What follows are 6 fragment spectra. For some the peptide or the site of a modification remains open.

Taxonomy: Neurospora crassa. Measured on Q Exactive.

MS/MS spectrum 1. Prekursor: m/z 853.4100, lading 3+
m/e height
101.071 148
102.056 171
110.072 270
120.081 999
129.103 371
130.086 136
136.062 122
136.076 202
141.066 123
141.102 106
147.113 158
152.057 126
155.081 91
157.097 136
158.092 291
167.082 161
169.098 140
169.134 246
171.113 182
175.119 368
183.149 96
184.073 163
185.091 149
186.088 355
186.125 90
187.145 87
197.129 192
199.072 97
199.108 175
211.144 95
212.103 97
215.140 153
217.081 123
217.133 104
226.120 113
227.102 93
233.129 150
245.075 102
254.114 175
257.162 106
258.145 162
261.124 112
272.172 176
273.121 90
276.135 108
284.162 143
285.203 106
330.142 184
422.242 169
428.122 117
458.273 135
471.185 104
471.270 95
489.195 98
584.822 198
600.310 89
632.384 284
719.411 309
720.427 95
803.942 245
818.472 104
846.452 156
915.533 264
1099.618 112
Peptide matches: {"NASSEITLSEPYS[Phospho]PSPVSPLFQK": "90%"}
PTMs: phosphorylation on S13
Precursor neutral mass: 2557.208 Da
Interpreted peaks: {"147.113": "y1", "422.242": "y3", "632.384": "y5", "719.411": "y6", "818.472": "y7", "915.533": "y8", "458.273": "y8^2+", "1099.618": "y10", "186.088": "b2", "273.121": "b3", "489.195": "b5", "129.103": "y1-H2O", "130.086": "y1-NH3", "257.162": "y2-H2O", "258.145": "y2-NH3", "584.822": "y11-H3PO4^2+", "471.185": "b5-H2O", "158.092": "a2", "284.162": "internal SPV", "428.122": "internal PYS[Phospho]", "101.071": "immonium Q", "102.056": "immonium E", "120.081": "immonium F", "136.076": "immonium Y"}

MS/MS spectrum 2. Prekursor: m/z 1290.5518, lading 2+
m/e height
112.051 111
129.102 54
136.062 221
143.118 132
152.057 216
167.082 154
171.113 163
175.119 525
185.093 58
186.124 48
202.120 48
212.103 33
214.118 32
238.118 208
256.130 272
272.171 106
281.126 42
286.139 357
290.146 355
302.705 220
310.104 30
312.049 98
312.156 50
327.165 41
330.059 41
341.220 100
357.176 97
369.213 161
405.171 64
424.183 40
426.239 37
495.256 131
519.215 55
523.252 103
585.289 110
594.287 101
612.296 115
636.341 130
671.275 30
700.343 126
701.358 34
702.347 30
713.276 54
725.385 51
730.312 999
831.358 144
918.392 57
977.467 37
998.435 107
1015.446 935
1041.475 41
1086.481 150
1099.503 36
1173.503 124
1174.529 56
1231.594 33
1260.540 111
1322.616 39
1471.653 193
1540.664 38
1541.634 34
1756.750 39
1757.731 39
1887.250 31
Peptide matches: none found
Precursor neutral mass: 2579.089 Da

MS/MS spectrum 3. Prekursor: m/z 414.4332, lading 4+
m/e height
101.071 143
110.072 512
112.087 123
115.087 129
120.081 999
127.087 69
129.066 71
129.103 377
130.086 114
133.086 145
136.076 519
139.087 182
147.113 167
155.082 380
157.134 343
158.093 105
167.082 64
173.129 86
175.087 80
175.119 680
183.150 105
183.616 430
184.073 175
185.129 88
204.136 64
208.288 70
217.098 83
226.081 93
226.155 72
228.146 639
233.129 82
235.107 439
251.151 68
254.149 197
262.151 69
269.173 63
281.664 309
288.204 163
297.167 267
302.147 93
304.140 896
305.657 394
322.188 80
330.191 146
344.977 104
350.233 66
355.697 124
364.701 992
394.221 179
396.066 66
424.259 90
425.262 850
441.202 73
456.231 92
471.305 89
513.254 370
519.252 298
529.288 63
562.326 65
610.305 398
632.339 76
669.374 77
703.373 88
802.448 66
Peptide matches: {"RAS[Phospho]PYQDFPGGHSR": "99%"}
PTMs: phosphorylation on S3
Precursor neutral mass: 1653.704 Da
Interpreted peaks: {"175.119": "y1", "262.151": "y2", "456.231": "y4", "513.254": "y5", "610.305": "y6", "305.657": "y6^2+", "228.146": "b2", "158.093": "y1-NH3", "297.167": "b3-H3PO4", "394.221": "b4-H3PO4", "302.147": "internal FPG", "101.071": "immonium Q", "110.072": "immonium H", "112.087": "immonium R-NH3", "120.081": "immonium F", "136.076": "immonium Y"}

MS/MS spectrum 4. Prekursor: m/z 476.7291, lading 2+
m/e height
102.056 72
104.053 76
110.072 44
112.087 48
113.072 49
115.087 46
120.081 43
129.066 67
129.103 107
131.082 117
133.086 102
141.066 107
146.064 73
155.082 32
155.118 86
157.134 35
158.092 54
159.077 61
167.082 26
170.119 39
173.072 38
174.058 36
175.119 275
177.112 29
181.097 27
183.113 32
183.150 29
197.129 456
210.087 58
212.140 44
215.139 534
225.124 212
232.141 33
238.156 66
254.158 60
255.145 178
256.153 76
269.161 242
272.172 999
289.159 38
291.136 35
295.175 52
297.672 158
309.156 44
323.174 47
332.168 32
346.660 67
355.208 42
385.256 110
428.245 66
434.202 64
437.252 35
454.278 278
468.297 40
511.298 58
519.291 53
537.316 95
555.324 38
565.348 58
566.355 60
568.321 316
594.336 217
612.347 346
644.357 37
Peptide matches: {"ELGTS[Phospho]IPR": "85%", "ELGT[Phospho]SIPR": "15%"}
Positional isomers that this scan does not fully resolve.
PTMs: phosphorylation on S5
Precursor neutral mass: 951.444 Da
Interpreted peaks for the leading candidate: {"175.119": "y1", "272.172": "y2", "385.256": "y3", "158.092": "y1-NH3", "254.158": "y2-H2O", "255.145": "y2-NH3", "454.278": "y4-H3PO4", "555.324": "y5-H3PO4", "612.347": "y6-H3PO4", "346.660": "y6-H2O^2+", "225.124": "b2-H2O", "102.056": "a1", "215.139": "a2", "131.082": "internal GT-CO", "141.066": "internal GT-H2O", "159.077": "internal GT", "112.087": "immonium R-NH3", "256.153": "y2-NH3 isotope"}

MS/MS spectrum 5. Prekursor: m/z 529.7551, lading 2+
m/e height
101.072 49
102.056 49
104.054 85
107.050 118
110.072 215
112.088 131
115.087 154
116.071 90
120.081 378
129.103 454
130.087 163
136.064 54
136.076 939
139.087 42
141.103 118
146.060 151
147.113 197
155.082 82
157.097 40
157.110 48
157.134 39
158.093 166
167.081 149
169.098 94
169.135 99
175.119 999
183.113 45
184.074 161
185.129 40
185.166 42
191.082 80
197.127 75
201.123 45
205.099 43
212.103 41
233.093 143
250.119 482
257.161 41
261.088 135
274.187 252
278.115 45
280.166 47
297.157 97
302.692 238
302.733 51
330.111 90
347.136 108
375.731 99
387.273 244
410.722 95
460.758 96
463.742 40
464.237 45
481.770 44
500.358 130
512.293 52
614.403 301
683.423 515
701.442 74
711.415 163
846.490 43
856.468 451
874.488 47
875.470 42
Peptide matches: {"NYS[Phospho]NLLVR": "99%"}
PTMs: phosphorylation on S3
Precursor neutral mass: 1057.496 Da
Interpreted peaks: {"175.119": "y1", "274.187": "y2", "387.273": "y3", "500.358": "y4", "614.403": "y5", "278.115": "b2", "157.110": "y1-H2O", "158.093": "y1-NH3", "257.161": "y2-NH3", "683.423": "y6-H3PO4", "846.490": "y7-H3PO4", "261.088": "b2-NH3", "347.136": "b3-H3PO4", "250.119": "a2", "112.088": "immonium R-NH3", "136.076": "immonium Y"}

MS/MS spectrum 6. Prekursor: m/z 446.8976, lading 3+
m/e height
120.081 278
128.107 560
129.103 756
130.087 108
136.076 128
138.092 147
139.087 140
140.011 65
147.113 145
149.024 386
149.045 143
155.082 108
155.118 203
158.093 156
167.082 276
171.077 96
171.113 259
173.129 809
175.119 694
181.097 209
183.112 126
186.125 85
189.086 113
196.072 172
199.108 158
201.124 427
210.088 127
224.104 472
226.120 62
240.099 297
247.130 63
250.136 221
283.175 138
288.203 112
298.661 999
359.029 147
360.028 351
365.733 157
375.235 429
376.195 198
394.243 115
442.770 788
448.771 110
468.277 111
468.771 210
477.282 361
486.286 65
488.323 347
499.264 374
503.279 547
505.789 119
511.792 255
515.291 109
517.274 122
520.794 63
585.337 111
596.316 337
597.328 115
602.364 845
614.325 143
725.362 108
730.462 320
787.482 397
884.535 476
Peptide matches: {"VTSS[Phospho]PGKNLSIR": "90%", "VTS[Phospho]SPGKNLSIR": "10%"}
Positional isomers that this scan does not fully resolve.
PTMs: phosphorylation on S4
Precursor neutral mass: 1337.671 Da
Interpreted peaks for the leading candidate: {"175.119": "y1", "288.203": "y2", "375.235": "y3", "488.323": "y4", "602.364": "y5", "730.462": "y6", "365.733": "y6^2+", "787.482": "y7", "394.243": "y7^2+", "884.535": "y8", "442.770": "y8^2+", "201.124": "b2", "158.093": "y1-NH3", "585.337": "y5-NH3", "477.282": "y9-H3PO4^2+", "520.794": "y10-H3PO4^2+", "183.112": "b2-H2O", "173.129": "a2", "155.082": "internal PG", "171.077": "internal TS-H2O", "186.125": "internal GK", "189.086": "internal TS", "283.175": "internal PGK", "597.328": "internal PGKNLS"}